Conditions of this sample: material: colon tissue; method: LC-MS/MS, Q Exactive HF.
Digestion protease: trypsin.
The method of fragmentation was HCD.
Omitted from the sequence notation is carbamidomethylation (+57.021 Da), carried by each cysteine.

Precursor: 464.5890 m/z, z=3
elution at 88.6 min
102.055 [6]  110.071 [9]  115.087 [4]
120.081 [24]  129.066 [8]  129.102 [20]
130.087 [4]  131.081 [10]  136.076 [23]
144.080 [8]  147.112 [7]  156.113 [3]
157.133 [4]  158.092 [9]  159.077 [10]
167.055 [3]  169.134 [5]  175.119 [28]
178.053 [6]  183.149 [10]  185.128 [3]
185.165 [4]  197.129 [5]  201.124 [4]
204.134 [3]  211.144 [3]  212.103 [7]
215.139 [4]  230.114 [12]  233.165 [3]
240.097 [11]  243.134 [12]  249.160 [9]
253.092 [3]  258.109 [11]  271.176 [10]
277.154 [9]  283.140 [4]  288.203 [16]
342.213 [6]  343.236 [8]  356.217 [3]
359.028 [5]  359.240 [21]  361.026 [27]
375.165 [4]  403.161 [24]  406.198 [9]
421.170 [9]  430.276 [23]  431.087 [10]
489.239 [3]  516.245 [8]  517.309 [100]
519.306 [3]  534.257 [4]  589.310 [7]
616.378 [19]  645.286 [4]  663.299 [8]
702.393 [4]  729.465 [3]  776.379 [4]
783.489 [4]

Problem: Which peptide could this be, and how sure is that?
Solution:
#1 EQYLELVSAALR, 99%

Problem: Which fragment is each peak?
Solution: a1 at 102.055, int(SA-28) at 131.081, imm Y at 136.076, int(AL-28) at 157.133, y1-17 at 158.092, int(SA) at 159.077, y1 at 175.119, int(AL) at 185.128, int(LE-28) at 215.139, a2 at 230.114, b2-18 at 240.097, int(LE) at 243.134, int(YL-28) at 249.160, b2 at 258.109, y2-17 at 271.176, int(YL) at 277.154, y2 at 288.203, y3-17 at 342.213, int(LEL) at 356.217, y3 at 359.240, b3-18 at 403.161, int(YLE) at 406.198, b3 at 421.170, y4 at 430.276, b4-18 at 516.245, y5 at 517.309, b4 at 534.257, y6 at 616.378, b5-18 at 645.286, b5 at 663.299, y7 at 729.465, b6 at 776.379

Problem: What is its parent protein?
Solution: Nitric oxide-associated protein 1 (NOA1, Q8NC60), residues 199 to 210.

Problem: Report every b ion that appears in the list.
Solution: b2, b3, b4, b5 and b6.

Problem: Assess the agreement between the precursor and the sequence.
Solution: Theoretical m/z = 464.5892, thus error = -0.3 ppm.